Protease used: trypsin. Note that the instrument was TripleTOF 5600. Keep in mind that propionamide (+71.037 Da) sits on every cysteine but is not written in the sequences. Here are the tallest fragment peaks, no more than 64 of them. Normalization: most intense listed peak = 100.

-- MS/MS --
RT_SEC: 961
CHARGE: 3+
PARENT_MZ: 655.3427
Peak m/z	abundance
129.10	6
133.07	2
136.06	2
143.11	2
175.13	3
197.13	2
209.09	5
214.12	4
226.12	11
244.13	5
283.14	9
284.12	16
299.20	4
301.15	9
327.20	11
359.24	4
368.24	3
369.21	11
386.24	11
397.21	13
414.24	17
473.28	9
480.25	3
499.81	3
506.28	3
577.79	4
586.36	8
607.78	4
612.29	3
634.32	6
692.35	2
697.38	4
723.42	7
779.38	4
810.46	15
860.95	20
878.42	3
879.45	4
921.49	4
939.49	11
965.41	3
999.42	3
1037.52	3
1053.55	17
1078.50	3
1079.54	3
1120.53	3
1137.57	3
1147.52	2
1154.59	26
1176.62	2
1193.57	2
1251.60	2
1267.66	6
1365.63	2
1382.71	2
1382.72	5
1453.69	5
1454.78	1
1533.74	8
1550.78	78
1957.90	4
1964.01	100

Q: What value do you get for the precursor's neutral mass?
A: Using (m/z − 1.00728) × 3, the mass is 1963.006 Da.

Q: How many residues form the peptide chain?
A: The peptide is 18 residues long.

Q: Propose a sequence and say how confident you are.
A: DKGLPADITNESHLNAIR
How sure: confident, 99%

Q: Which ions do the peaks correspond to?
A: precursor at 1964.01; y14 at 1550.78; b11 at 1154.59; y16++ at 860.95; b4 at 414.24; y9 at 1053.55; b3-NH3 at 284.12; y7 at 810.46; b4-NH3 at 397.21; y8 at 939.49; a4 at 386.24; b3-H2O at 283.14; y4 at 473.28; b3 at 301.15; y5 at 586.36; y14-NH3 at 1533.74; y6 at 723.42; y11 at 1267.66; b2 at 244.13; y3 at 359.24; b11++ at 577.79; y8-H2O at 921.49; b12-H2O++ at 612.29; y10-NH3 at 1137.57; y12 at 1382.71

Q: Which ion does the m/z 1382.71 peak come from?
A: m/z 1382.71 = y12; the last 12 residues (DITNESHLNAIR), charge 1+.

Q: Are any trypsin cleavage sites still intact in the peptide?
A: The enzyme failed to cut after K2, giving a count of 1.